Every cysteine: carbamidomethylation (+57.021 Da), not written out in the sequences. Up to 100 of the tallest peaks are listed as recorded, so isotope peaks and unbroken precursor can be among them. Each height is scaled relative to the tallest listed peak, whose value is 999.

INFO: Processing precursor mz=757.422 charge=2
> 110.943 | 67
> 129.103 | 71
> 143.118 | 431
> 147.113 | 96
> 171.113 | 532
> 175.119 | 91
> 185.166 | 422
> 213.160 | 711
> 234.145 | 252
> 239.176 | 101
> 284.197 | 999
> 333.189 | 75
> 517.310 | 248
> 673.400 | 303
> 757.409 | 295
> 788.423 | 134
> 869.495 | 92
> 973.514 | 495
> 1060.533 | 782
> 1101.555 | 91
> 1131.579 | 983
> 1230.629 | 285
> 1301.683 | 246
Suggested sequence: VLAVASGQDGVALASR
Assignment confidence: 0.99
Chemical formula: C64H112N20O22 | Calculated monoisotopic mass: 1512.8260 Da | Matched intensity: 86% | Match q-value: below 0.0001
Identified fragments: AV-CO internal = 143.118 | AV internal = 171.113 | y1 = 175.119 | a2 = 185.166 | b2 = 213.160 | b3 = 284.197 | y3 = 333.189 | y5 = 517.310 | y7 = 673.400 | y8 = 788.423 | y10 = 973.514 | y11 = 1060.533 | y12 = 1131.579 | y13 = 1230.629 | y14 = 1301.683

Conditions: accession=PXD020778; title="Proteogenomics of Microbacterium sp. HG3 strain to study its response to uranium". organism=Microbacterium sp. Conditions of this sample: strain: HG3. Protease: trypsin. Instrument used: Q Exactive HF.